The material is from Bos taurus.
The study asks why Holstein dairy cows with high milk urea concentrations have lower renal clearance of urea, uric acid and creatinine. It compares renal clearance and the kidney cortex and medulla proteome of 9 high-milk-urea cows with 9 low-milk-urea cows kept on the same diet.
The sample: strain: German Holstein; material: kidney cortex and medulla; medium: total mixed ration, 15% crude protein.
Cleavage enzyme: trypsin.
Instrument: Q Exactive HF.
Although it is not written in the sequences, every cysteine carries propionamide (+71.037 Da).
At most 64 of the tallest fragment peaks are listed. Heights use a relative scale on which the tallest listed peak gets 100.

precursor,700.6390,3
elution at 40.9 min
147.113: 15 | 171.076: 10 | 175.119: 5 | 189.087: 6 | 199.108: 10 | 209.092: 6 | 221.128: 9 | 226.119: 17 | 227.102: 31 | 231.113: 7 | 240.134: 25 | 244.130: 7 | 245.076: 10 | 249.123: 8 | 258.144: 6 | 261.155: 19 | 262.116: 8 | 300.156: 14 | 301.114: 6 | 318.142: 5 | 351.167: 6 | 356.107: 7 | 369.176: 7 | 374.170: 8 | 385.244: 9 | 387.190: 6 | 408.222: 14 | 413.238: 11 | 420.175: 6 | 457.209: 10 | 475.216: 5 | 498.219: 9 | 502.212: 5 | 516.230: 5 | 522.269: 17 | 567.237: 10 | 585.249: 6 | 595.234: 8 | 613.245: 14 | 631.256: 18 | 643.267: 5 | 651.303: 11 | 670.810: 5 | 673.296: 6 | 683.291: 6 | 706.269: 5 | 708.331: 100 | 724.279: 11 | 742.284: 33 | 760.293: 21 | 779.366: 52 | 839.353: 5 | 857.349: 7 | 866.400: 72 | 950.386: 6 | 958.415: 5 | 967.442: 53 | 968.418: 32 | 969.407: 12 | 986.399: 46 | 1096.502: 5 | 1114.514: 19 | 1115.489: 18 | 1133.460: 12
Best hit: EKEEDEPQ[Deamidated]FTSAGENFNK
P(correct): 0.98
Lower-ranked matches: n/a
Modified residues: deamidation on Q8
Molecular formula: C89H130N22O37
Theoretical neutral mass: 2098.8967 Da
Matched intensity: 78%
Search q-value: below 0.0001
Protein: Cytosol aminopeptidase (LAP3, P00727)
Protein positions: 44-61
Peak annotations: 147.11 -> y1; 171.08 -> internal TS-H2O; 189.09 -> internal TS; 199.11 -> internal EP-CO; 209.09 -> internal EP-H2O; 221.13 -> internal FT-CO; 227.10 -> internal EP; 231.11 -> internal FT-H2O; 240.13 -> b2-H2O; 244.13 -> y2-NH3; 245.08 -> internal ED; 249.12 -> internal FT; 258.14 -> b2; 261.16 -> y2; 262.12 -> internal NF; 301.11 -> internal GEN; 369.18 -> b3-H2O; 374.17 -> internal PQ[Deamidated]F; 387.19 -> b3; 408.22 -> y3; 420.18 -> b7-H2O++; 475.22 -> y9-H2O++; 498.22 -> b4-H2O; 502.21 -> internal KEED; 516.23 -> b4; 522.27 -> y4; 567.24 -> b9++; 613.25 -> b5-H2O; 631.26 -> b5; 651.30 -> y5; 670.81 -> y12++; 708.33 -> y6; 742.28 -> b6-H2O; 760.29 -> b6; 779.37 -> y7; 857.35 -> b7; 866.40 -> y8; 967.44 -> y9; 986.40 -> b8; 1096.50 -> y10-H2O; 1114.51 -> y10; 1133.46 -> b9